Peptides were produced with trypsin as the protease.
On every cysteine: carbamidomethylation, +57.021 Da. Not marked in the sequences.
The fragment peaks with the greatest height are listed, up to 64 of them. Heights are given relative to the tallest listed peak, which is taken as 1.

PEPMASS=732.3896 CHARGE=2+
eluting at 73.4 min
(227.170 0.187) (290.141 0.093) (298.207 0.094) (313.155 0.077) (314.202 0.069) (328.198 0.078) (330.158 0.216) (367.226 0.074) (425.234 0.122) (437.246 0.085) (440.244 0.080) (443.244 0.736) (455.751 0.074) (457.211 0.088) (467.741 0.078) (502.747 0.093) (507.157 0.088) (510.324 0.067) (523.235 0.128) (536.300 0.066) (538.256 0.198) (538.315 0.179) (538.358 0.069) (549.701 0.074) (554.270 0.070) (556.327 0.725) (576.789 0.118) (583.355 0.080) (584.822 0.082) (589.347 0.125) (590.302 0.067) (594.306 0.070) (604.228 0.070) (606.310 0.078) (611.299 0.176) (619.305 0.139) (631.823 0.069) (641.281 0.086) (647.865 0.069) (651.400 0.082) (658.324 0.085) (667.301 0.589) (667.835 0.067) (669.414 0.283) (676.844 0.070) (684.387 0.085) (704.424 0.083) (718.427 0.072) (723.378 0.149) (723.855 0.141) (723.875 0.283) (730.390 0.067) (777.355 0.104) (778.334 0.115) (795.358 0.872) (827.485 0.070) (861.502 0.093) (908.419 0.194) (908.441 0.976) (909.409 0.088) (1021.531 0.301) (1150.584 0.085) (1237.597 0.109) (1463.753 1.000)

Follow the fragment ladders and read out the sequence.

The precursor sits at m/z 732.3896 with charge 2+, so the neutral mass is 1462.765 Da.

Stepping through the y ions from the C-terminus, beginning from water plus a proton (19.018):
y2 290.141: +271.123 = a gap that fits D + R (order open)
y4 538.256: +248.115 = a gap that fits F + T (order open)
y5 667.301: +129.045 = E
y6 795.358: +128.057 = Q
y7 908.441: +113.083 = L/I
y8 1021.531: +113.090 = L/I
y9 1150.584: +129.053 = E
y10 1237.597: +87.013 = S
Taking the last y ion from MH+ leaves 226.17 = tentatively L/I + L/I

Start at 1.007 (a proton) and follow the b series from the N-terminus:
b2 227.170: +226.163 = tentatively L/I + L/I
b3 314.202: +87.032 = S
b4 443.244: +129.042 = E
b5 556.327: +113.083 = L/I
b6 669.414: +113.087 = L/I

Partial sequence: (226.163 Da)SELLQE(248.115 Da)(271.123 Da). L = Leu or Ile.

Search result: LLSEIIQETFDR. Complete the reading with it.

226.163 = LL (calculated 226.168)
248.115 = TF (calculated 248.116)
271.123 = DR (calculated 271.128)
The whole peptide comes to 1462.767 Da, against 1462.765 measured.

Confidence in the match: confident, 99%
Fragment ions: 227.170 (b2), 290.141 (y2), 314.202 (b3), 425.234 (b4-H2O), 443.244 (b4), 502.747 (y8-NH3++), 538.256 (y4), 538.315 (b5-H2O), 556.327 (b5), 619.305 (y10++), 651.400 (b6-H2O), 667.301 (y5), 669.414 (b6), 723.378 (parent-H2O++), 723.875 (parent-NH3++), 777.355 (y6-H2O), 778.334 (y6-NH3), 795.358 (y6), 908.441 (y7), 1021.531 (y8), 1150.584 (y9), 1237.597 (y10)